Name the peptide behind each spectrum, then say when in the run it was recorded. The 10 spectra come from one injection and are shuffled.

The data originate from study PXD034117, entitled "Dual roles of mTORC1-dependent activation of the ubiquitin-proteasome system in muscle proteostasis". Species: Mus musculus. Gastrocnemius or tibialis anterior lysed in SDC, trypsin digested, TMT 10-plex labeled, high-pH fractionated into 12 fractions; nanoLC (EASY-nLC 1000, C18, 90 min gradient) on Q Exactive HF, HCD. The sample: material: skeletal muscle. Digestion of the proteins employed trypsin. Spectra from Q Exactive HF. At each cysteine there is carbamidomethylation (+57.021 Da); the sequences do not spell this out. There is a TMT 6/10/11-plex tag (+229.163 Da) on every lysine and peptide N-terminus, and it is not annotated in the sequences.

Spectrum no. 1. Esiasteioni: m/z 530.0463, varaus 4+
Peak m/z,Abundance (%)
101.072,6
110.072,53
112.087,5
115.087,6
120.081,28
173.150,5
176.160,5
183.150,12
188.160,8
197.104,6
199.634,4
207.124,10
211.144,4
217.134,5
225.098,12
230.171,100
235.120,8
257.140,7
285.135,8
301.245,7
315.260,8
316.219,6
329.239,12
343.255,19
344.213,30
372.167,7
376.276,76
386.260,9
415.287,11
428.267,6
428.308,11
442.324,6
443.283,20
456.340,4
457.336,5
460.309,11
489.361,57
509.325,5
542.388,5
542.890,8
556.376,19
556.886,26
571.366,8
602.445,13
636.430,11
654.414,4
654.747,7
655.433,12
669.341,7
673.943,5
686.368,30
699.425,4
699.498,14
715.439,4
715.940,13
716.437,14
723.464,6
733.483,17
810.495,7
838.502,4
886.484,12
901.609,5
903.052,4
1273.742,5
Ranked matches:
  NVQDISHFHSSFLK - confident, 99%
Explained peaks: 230.171 [intact tag] | 376.276 [y_1] | 489.361 [y_2] | 110.072 [Imm-H] | 344.213 [b_1] | 686.368 [b_4] | 120.081 [Imm-F] | 443.283 [b_2] | 225.098 [SH internal] | 886.484 [b_6] | 636.430 [y_3] | 415.287 [a_2] | 285.135 [HF internal] | 257.140 [HF-CO internal] | 810.495 [y_5] | 669.341 [b_4-NH3] | 372.167 [SHF internal] | 197.104 [SH-CO internal] | 723.464 [y_4] | 316.219 [a_1] | 101.072 [Imm-Q]
tR = 47.8 min

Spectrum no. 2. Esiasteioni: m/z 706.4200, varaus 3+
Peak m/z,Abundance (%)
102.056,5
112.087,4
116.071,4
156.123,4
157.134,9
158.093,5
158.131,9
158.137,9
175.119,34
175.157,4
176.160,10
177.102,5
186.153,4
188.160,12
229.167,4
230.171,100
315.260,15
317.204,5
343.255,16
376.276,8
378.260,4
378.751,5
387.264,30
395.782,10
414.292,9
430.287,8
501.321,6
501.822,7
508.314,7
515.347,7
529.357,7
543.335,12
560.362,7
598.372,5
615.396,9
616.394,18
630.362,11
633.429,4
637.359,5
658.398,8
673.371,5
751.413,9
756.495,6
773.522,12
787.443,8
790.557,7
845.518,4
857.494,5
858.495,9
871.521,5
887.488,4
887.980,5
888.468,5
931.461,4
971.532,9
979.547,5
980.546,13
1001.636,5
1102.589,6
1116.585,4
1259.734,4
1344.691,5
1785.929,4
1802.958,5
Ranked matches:
  SLVEESQLPDGKK - confident, 99%
Explained peaks: 230.171 [intact tag] | 387.264 [y_3-NH3++] | 773.522 [y_3-NH3] | 395.782 [y_3++] | 430.287 [b_2] | 787.443 [b_5] | 376.276 [y_1] | 658.398 [b_4] | 790.557 [y_3] | 529.357 [b_3] | 501.822 [y_5++] | 102.056 [Imm-E] | 317.204 [b_1]
tR = 45.1 min

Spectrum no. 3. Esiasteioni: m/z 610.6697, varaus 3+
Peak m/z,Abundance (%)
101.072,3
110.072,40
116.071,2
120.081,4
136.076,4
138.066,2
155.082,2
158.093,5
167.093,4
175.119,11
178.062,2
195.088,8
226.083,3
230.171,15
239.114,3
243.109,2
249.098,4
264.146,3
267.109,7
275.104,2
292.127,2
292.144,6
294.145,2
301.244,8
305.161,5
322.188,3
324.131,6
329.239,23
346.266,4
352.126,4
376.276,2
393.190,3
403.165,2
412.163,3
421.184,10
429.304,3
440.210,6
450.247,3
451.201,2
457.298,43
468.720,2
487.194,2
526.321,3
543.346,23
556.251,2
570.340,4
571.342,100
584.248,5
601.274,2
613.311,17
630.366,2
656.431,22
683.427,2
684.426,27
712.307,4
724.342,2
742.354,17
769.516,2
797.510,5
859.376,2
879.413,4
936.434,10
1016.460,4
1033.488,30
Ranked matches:
  VQNLLPGHEYQFR - confident, 99%
Explained peaks: 571.342 [b_3] | 457.298 [b_2] | 110.072 [Imm-H] | 1033.488 [y_8] | 684.426 [b_4] | 543.346 [a_3] | 329.239 [b_1] | 656.431 [a_4] | 742.354 [y_5] | 613.311 [y_4] | 230.171 [intact tag] | 175.119 [y_1] | 421.184 [PGHE internal] | 936.434 [y_7] | 301.244 [a_1] | 195.088 [GH internal] | 267.109 [HE internal] | 324.131 [GHE internal] | 292.144 [PGH internal] | 440.210 [y_6++] | 797.510 [b_5] | 158.093 [y_1-NH3] | 305.161 [y_2-NH3] | 584.248 [PGHEY internal] | 120.081 [Imm-F] | 136.076 [Imm-Y] | 879.413 [y_6] | 712.307 [PGHEYQ internal] | 167.093 [GH-CO internal] | 249.098 [HE-H2O internal] | 1016.460 [y_8-NH3] | 450.247 [y_3] | 322.188 [y_2] | 239.114 [HE-CO internal] | 101.072 [Imm-Q] | 429.304 [a_2] | 724.342 [y_5-H2O] | 468.720 [y_7++] | 487.194 [GHEY internal] | 243.109 [QN internal] | 769.516 [a_5] | 155.082 [PG internal]
tR = 51.6 min

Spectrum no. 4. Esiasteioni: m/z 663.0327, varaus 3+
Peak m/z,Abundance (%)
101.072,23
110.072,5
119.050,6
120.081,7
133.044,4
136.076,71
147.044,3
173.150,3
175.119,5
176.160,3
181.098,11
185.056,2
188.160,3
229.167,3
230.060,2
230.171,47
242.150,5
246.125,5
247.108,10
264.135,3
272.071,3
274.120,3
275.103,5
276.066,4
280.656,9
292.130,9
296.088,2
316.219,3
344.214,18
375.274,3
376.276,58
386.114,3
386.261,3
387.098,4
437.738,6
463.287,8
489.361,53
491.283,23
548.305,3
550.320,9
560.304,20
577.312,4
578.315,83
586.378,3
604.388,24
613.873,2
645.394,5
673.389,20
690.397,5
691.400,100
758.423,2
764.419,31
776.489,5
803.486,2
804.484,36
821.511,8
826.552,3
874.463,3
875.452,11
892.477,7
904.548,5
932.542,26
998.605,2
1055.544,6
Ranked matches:
  NFSLLQYQCDLK - confident, 99%
Explained peaks: 691.400 [b_4] | 578.315 [b_3] | 136.076 [Imm-Y] | 376.276 [y_1] | 489.361 [y_2] | 230.171 [intact tag] | 804.484 [b_5] | 764.419 [y_4] | 932.542 [b_6] | 604.388 [y_3] | 101.072 [Imm-Q] | 491.283 [b_2] | 673.389 [b_4-H2O] | 560.304 [b_3-H2O] | 344.214 [b_1] | 875.452 [y_5-NH3] | 292.130 [QY internal] | 550.320 [a_3] | 463.287 [a_2] | 892.477 [y_5] | 120.081 [Imm-F] | 1055.544 [y_6] | 437.738 [y_5-H2O++] | 242.150 [LQ internal] | 776.489 [a_5] | 904.548 [a_6] | 276.066 [CD internal] | 133.044 [Imm-C(cam)] | 264.135 [QY-CO internal] | 586.378 [y_3-H2O] | 316.219 [a_1] | 874.463 [y_5-H2O]
tR = 70.5 min

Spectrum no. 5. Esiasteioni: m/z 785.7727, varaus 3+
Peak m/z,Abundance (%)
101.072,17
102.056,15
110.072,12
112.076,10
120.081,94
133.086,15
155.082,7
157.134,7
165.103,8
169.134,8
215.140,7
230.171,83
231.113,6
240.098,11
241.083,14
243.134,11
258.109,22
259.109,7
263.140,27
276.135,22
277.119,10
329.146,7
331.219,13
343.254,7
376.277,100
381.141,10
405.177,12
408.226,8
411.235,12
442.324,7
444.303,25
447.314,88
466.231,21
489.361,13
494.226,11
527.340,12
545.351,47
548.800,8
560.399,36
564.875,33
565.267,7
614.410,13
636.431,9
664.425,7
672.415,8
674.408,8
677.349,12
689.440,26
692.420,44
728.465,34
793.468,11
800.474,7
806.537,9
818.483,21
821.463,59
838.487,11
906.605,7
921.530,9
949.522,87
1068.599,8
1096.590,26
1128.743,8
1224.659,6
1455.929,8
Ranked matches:
  TITFEQFQEALEELAK - confident, 99%
Explained peaks: 376.277 [y_1] | 120.081 [Imm-F] | 447.314 [y_2] | 949.522 [b_6] | 230.171 [intact tag] | 821.463 [b_5] | 545.351 [b_3] | 692.420 [b_4] | 560.399 [y_3] | 689.440 [y_4] | 1096.590 [b_7] | 444.303 [b_2] | 258.109 [EQ internal] | 276.135 [QF internal] | 818.483 [y_5] | 101.072 [Imm-Q] | 102.056 [Imm-E] | 331.219 [b_1] | 405.177 [FEQ internal] | 527.340 [b_3-H2O] | 243.134 [LE internal] | 240.098 [EQ-H2O internal] | 793.468 [a_5] | 277.119 [FE internal] | 921.530 [a_6] | 674.408 [b_4-H2O] | 672.415 [y_4-NH3] | 1068.599 [a_7] | 664.425 [a_4] | 329.146 [QEA internal] | 800.474 [y_5-H2O] | 215.140 [IT internal] | 259.109 [FE-H2O internal] | 1224.659 [b_8]
tR = 97.1 min

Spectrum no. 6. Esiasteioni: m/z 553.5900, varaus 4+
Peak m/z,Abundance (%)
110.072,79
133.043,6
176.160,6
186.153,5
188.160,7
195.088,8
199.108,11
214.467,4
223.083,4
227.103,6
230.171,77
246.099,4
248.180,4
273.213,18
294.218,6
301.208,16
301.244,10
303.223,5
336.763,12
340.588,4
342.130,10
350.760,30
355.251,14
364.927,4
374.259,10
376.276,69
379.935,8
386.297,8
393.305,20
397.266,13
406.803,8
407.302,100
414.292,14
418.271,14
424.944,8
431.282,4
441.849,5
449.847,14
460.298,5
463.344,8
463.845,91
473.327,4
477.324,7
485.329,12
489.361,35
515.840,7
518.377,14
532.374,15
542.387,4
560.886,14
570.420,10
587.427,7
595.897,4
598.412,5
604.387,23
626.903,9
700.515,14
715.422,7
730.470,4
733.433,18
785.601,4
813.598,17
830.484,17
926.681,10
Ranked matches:
  KLIIHGCTPEDIK - probable, 90%
Explained peaks: 407.302 [b_3++] | 463.845 [b_4++] | 110.072 [Imm-H] | 230.171 [intact tag] | 376.276 [y_1] | 489.361 [y_2] | 350.760 [b_2++] | 604.387 [y_3] | 733.433 [y_4] | 830.484 [y_5] | 813.598 [b_3] | 532.374 [b_5++] | 355.251 [b_5+++] | 700.515 [b_2] | 560.886 [b_6++] | 199.108 [TP internal] | 926.681 [b_4] | 374.259 [b_6+++] | 342.130 [PED internal] | 195.088 [HG internal] | 715.422 [y_4-H2O] | 587.427 [b_1] | 294.218 [b_1++] | 133.043 [Imm-C(cam)] | 227.103 [PE internal] | 785.601 [a_3]
tR = 40.5 min

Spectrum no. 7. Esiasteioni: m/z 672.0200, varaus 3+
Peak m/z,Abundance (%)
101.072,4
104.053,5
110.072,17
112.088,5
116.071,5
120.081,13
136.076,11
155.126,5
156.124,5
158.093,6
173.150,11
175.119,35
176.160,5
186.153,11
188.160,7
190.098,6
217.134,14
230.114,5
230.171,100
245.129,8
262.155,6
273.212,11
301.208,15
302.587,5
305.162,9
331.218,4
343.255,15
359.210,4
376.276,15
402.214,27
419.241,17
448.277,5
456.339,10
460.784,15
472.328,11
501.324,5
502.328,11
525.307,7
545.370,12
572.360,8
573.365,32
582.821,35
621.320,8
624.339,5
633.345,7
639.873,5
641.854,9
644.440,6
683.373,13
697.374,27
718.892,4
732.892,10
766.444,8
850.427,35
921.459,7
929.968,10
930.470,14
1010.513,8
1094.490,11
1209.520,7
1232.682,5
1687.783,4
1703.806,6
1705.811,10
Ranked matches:
  AFKDEDTQAMPFR - probable, 90%
Explained peaks: 230.171 [intact tag] | 582.821 [b_6++] | 175.119 [y_1] | 850.427 [y_7] | 402.214 [y_3-NH3] | 697.374 [b_8++] | 419.241 [y_3] | 460.784 [b_4++] | 301.208 [b_1] | 217.134 [PF-CO internal] | 120.081 [Imm-F] | 1094.490 [y_9] | 273.212 [a_1] | 732.892 [b_9++] | 305.162 [y_2-NH3] | 621.320 [y_5] | 245.129 [PF internal] | 525.307 [b_5++] | 633.345 [b_7++] | 1209.520 [y_10] | 158.093 [y_1-NH3] | 104.053 [Imm-M] | 624.339 [b_7-H2O++] | 448.277 [b_2] | 112.088 [Imm-R-NH3] | 230.114 [TQ internal] | 101.072 [Imm-Q]
tR = 47.7 min

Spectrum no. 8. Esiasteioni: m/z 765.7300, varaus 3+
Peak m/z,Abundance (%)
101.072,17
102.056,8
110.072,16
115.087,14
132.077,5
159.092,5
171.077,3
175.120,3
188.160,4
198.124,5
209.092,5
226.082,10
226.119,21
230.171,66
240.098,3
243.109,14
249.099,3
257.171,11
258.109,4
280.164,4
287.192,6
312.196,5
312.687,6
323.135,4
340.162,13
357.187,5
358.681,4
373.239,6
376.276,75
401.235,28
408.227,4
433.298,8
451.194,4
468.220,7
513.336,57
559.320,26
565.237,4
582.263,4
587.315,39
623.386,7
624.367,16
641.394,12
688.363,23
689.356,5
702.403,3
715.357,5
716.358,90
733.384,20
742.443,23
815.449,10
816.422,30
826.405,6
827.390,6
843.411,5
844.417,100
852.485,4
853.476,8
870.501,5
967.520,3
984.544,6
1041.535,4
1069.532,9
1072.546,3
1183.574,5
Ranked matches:
  GNWEQPQNQNQTQHK - confident, 99%
Explained peaks: 844.417 [b_5] | 716.358 [b_4] | 376.276 [y_1] | 230.171 [intact tag] | 513.336 [y_2] | 587.315 [b_3] | 816.422 [a_5] | 401.235 [b_2] | 559.320 [a_3] | 688.363 [a_4] | 742.443 [y_4] | 226.119 [QP internal] | 101.072 [Imm-Q] | 110.072 [Imm-H] | 624.367 [y_3-NH3] | 243.109 [QN internal] | 340.162 [PQN internal] | 641.394 [y_3] | 257.171 [y_2++] | 1069.532 [b_7] | 102.056 [Imm-E] | 853.476 [y_5-NH3] | 468.220 [QPQN internal] | 623.386 [y_3-H2O] | 287.192 [b_1] | 984.544 [y_6] | 373.239 [a_2] | 826.405 [b_5-H2O] | 312.687 [y_3-NH3++] | 827.390 [b_5-NH3] | 198.124 [QP-CO internal] | 1183.574 [b_8] | 870.501 [y_5] | 159.092 [Imm-W] | 1041.535 [a_7] | 582.263 [PQNQN internal] | 258.109 [EQ internal] | 852.485 [y_5-H2O] | 967.520 [y_6-NH3] | 240.098 [EQ-H2O internal]
tR = 27.3 min

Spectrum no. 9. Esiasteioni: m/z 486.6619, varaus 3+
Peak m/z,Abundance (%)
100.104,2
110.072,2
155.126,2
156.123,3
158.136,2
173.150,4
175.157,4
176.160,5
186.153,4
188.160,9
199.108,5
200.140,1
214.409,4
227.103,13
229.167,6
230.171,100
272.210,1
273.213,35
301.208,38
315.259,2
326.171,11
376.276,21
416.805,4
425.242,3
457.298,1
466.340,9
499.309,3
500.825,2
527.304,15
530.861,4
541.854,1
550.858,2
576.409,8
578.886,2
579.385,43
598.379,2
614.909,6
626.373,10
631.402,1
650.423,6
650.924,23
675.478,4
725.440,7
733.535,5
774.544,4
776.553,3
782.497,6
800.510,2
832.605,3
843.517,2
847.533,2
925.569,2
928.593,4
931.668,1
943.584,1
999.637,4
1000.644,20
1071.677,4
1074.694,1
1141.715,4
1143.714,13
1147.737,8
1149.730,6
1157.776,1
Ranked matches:
  APEVVKK - confident, 99%
Explained peaks: 230.171 [intact tag] | 579.385 [y_6++] | 301.208 [b_1] | 273.213 [a_1] | 376.276 [y_1] | 527.304 [b_3] | 326.171 [PEV internal] | 626.373 [b_4] | 466.340 [y_4++] | 725.440 [b_5] | 782.497 [PEVVK internal] | 733.535 [y_2] | 416.805 [y_3++] | 530.861 [y_5++] | 832.605 [y_3] | 499.309 [a_3] | 425.242 [PEVV internal] | 598.379 [a_4] | 1157.776 [y_6] | 541.854 [b_6++] | 931.668 [y_4]
tR = 31.6 min

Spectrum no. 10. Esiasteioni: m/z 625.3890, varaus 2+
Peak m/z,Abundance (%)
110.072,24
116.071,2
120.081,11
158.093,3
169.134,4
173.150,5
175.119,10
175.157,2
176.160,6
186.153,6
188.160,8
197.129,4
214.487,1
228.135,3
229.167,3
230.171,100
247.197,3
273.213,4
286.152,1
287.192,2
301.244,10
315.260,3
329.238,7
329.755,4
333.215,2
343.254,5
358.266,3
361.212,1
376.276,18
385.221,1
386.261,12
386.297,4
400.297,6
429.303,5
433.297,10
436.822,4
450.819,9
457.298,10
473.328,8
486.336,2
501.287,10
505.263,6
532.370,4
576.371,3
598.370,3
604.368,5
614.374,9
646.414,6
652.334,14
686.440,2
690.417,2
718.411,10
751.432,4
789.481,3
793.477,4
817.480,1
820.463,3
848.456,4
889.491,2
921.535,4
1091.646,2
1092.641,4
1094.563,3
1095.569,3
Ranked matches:
  VGAFNVGK - confident, 99%
Explained peaks: 230.171 [intact tag] | 376.276 [y_1] | 386.261 [b_2] | 120.081 [Imm-F] | 433.297 [y_2] | 718.411 [b_5] | 301.244 [a_1] | 457.298 [b_3] | 329.238 [b_1] | 646.414 [y_4] | 429.303 [a_3] | 604.368 [b_4] | 921.535 [y_7] | 793.477 [y_5] | 532.370 [y_3] | 358.266 [a_2] | 789.481 [a_6] | 576.371 [a_4] | 690.417 [a_5] | 817.480 [b_6]
tR = 44.7 min